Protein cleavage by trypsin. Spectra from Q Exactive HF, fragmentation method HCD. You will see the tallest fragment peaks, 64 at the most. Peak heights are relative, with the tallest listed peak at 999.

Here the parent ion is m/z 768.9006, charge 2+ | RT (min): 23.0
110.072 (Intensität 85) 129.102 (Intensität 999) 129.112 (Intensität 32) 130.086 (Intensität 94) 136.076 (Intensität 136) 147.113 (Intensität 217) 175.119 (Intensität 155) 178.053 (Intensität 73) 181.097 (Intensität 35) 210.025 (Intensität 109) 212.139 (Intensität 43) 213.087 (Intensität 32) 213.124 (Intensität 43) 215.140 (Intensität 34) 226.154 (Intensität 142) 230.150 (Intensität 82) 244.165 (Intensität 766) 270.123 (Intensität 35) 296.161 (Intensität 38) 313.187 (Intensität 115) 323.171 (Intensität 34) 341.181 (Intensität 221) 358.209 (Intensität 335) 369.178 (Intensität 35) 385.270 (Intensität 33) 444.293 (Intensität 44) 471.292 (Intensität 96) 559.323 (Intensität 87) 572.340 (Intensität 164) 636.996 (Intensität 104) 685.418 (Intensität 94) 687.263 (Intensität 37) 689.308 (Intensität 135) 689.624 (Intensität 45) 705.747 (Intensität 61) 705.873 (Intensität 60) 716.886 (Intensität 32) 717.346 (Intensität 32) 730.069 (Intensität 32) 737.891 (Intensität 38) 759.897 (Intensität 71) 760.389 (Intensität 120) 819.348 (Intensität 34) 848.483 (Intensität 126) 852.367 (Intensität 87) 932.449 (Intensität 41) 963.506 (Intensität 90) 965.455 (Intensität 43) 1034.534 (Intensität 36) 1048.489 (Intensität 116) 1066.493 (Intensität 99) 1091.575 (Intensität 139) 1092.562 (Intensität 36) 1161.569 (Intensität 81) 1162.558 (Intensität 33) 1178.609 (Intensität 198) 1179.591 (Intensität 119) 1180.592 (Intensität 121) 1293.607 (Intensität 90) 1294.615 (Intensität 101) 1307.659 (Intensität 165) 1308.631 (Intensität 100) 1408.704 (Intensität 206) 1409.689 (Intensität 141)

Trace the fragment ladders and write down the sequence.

At charge 2+, a precursor m/z of 768.9006 gives a neutral mass of 1535.787 Da.

Stepping through the y ions from the C-terminus, beginning from water plus a proton (19.018):
y1 147.113: +128.095 = K
y2 244.165: +97.052 = P
y3 358.209: +114.044 = N
y4 471.292: +113.083 = L/I
y5 572.340: +101.048 = T
y6 685.418: +113.078 = L/I
y7 848.483: +163.065 = Y
y8 963.506: +115.023 = maybe D
y9 1034.534: +71.028 = A
y10 1091.575: +57.041 = G
y11 1178.609: +87.034 = S
y12 1307.659: +129.050 = E
y13 1408.704: +101.045 = T
From the last y ion up to MH+: 128.09 = K

b series, reading in from the N-terminus, initial value a proton (1.007):
b2 230.150: +229.143 = maybe K + T; order not shown
b(n) 689.308: +459.158 = residues not identified by this step
b(n) 852.367: +163.059 = Y
b(n) 965.455: +113.088 = L/I
b(n) 1066.493: +101.038 = T
b(n) 1179.591: +113.098 = L/I
From the last b ion to the whole peptide (MH+ - H2O): 339.19 = residues not identified by this step

From these steps alone: KTESGA[115.023]YLTLNPK. Read L as L or I.

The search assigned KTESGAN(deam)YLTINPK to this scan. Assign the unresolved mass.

- N(deam): calculated 115.027, observed 115.023
Its calculated mass is 1535.783 Da, and the precursor gives 1535.787.

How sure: 0.99
Fragment ions: 129.10 y1-H2O | 130.09 y1-NH3 | 136.08 immonium Y | 147.11 y1 | 212.14 b2-H2O | 213.12 b2-NH3 | 215.14 internal LT | 226.15 y2-H2O | 230.15 b2 | 244.17 y2 | 341.18 b3-H2O | 358.21 y3 | 471.29 y4 | 572.34 y5 | 685.42 y6 | 689.31 b7 | 759.90 p-H2O²⁺ | 760.39 p-NH3²⁺ | 848.48 y7 | 852.37 b8 | 963.51 y8 | 965.46 b9 | 1034.53 y9 | 1048.49 b10-H2O | 1066.49 b10 | 1091.58 y10 | 1161.57 b11-H2O | 1162.56 b11-NH3 | 1178.61 y11 | 1179.59 b11 | 1180.59 b11 M+1 | 1293.61 b12 | 1294.62 b12 M+1 | 1307.66 y12 | 1408.70 y13